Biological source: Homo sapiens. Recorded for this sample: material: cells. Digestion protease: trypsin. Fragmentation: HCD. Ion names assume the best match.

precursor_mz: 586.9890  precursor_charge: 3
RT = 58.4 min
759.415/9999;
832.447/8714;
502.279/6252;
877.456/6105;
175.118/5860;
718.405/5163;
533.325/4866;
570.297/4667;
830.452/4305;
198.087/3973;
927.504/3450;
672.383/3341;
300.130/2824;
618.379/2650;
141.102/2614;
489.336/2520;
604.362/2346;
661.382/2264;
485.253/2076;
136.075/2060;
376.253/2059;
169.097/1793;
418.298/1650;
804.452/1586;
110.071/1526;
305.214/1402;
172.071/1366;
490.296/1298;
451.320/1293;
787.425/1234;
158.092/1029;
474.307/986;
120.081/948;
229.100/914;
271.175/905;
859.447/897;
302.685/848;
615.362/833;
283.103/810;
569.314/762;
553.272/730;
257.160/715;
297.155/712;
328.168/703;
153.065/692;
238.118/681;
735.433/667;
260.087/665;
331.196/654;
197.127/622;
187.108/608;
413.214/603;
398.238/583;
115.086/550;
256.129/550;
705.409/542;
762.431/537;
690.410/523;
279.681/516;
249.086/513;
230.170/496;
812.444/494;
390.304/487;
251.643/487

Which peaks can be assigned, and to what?
175.12 y1 | 502.28 y4 | 251.64 y4++ | 615.36 y5 | 672.38 y6 | 759.42 y7 | 830.45 y8 | 927.50 y9 | 418.30 b1 | 533.33 b2 | 604.36 b3 | 661.38 b4 | 718.41 b5 | 832.45 b6 | 158.09 y1-NH3 | 257.16 y2-NH3 | 485.25 y4-NH3 | 812.44 y8-H2O | 390.30 a1 | 690.41 a5 | 804.45 a6 | 141.10 PA-CO internal | 169.10 PA internal | 172.07 GN internal | 229.10 PM internal | 238.12 PAS-H2O internal | 256.13 PAS internal | 300.13 AGGN internal | 328.17 PMV internal | 305.21 whole tag

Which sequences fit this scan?
(tmtpro)-LDAGGNPASGLPMVR
Assignment confidence: secure, 99%

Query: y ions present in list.
y1, y4, y5, y6, y7, y8 and y9.

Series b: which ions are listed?
b1, b2, b3, b4, b5 and b6.